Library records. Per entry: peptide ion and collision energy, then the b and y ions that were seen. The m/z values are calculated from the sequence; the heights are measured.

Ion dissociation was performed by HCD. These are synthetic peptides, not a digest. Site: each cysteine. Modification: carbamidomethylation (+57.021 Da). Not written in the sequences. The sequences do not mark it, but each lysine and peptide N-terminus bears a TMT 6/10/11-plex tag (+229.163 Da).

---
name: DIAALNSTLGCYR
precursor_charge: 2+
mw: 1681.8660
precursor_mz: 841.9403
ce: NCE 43
m_z: [175.119,338.182,345.197,458.281,498.213,529.318,555.234,600.355,668.318,713.440,769.366,827.482,856.398,914.514,970.441,1015.562,1083.525,1154.562,1225.599,1338.683]
relInt: [27,7,100,33,3,47,7,50,8,19,3,14,8,5,8,4,5,8,12,15]
ann: ["y1","y2","b1","b2","y3","b3","y4","b4","y5","b5","y6","b6","y7","b7","y8","b8","y9","y10","y11","y12"]

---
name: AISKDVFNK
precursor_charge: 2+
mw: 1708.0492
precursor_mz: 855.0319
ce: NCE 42
m_z: [301.207,376.276,414.291,487.308,490.319,501.323,637.387,736.456,851.482,858.581,973.608,1072.677,1333.788]
relInt: [100,45,34,21,38,18,31,29,14,13,92,16,9]
ann: ["b1","y1","b2","b5(2+)","y2","b3","y3","y4","y5","b4","b5","b6","b8"]

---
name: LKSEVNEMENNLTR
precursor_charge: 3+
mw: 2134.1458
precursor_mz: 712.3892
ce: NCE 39
m_z: [175.119,276.167,343.254,350.760,389.251,394.276,458.797,503.294,508.331,565.353,617.337,629.874,695.394,700.512,746.379,759.916,816.937,873.958,877.420,896.957,916.587,981.024,1006.462,1120.505,1219.574,1258.741,1348.616,1435.648]
relInt: [56,12,19,11,7,15,100,8,24,46,28,81,29,3,22,34,21,15,27,17,7,12,11,19,10,2,2,7]
ann: ["y1","y2","b1","b2(2+)","y3","b3(2+)","b4(2+)","y4","b5(2+)","b6(2+)","y5","b7(2+)","b8(2+)","b2","y6","b9(2+)","b10(2+)","b11(2+)","y7","y13(2+)","b4","b13(2+)","y8","y9","y10","b7","y11","y12"]

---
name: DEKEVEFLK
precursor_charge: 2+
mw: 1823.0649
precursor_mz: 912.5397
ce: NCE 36
m_z: [345.197,376.276,474.240,480.774,489.360,530.308,594.829,636.428,668.363,675.924,724.906,740.445,765.471,831.498,864.539,960.540,993.582,1059.609,1188.651,1335.720,1350.840,1448.804,1479.882]
relInt: [20,74,14,4,27,3,12,43,17,25,10,100,25,17,26,46,15,29,51,31,10,26,8]
ann: ["b1","y1","b2","b4(2+)","y2","b5(2+)","b6(2+)","y3","b7(2+)","y7(2+)","b8(2+)","y8(2+)","y4","b3","y5","b4","y6","b5","b6","b7","y7","b8","y8"]

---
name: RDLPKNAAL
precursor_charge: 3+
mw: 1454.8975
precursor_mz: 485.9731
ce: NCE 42
m_z: [132.102,193.639,203.139,251.153,307.695,356.221,501.298,534.850,535.824,591.872,614.382,627.390,662.909,711.435,745.477,842.530,955.614,1070.641]
relInt: [33,12,16,100,9,8,27,27,11,54,18,19,3,15,4,10,4,2]
ann: ["y1","b1(2+)","y2","b2(2+)","b3(2+)","b4(2+)","b2","b5(2+)","y8(2+)","b6(2+)","b3","b7(2+)","b8(2+)","b4","y5","y6","y7","y8"]

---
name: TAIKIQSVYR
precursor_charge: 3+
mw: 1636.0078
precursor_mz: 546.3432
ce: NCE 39
m_z: [175.119,331.218,338.182,402.255,436.802,437.251,493.344,515.339,524.283,557.373,561.845,600.889,618.387,650.424,652.341,653.906,731.955,765.425]
relInt: [100,19,8,21,50,5,34,9,10,50,11,77,10,42,14,33,41,12]
ann: ["y1","b1","y2","b2","b4(2+)","y3","b5(2+)","b3","y4","b6(2+)","y7(2+)","b7(2+)","y8(2+)","b8(2+)","y5","y9(2+)","b9(2+)","y6"]

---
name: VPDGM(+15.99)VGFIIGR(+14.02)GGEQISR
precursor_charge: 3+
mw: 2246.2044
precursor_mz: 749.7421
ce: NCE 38
m_z: [175.119,262.151,329.239,373.693,375.235,487.262,503.294,541.318,543.804,598.340,600.346,673.881,689.358,702.391,745.375,746.379,751.424,751.926,779.934,808.445,825.443,844.444,853.954,872.966,901.465,911.467,936.996,959.994,993.538,1037.054,1048.533,1086.601]
relInt: [26,5,100,1,2,3,11,20,2,7,2,2,3,9,11,19,4,10,3,1,2,3,9,2,6,2,4,18,2,3,4,2]
ann: ["y1","y2","b1","y7(2+)","y3","y9(2+)","y4","b3","y10(2+)","b4","y11(2+)","y12(2+)","y6","y13(2+)","b5","y7","b12(2+)","y14(2+)","b13(2+)","b14(2+)","y15(2+)","b6","y16(2+)","b15(2+)","b7","y17(2+)","b16(2+)","y18(2+)","b17(2+)","b18(2+)","b8","y10"]

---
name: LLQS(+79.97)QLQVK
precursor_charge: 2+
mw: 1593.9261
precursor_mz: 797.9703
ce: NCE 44
m_z: [343.254,376.276,456.338,475.344,584.397,603.403,716.487,844.545]
relInt: [100,72,47,25,21,16,10,3]
ann: ["b1","y1","b2","y2","b3","y3","y4","y5"]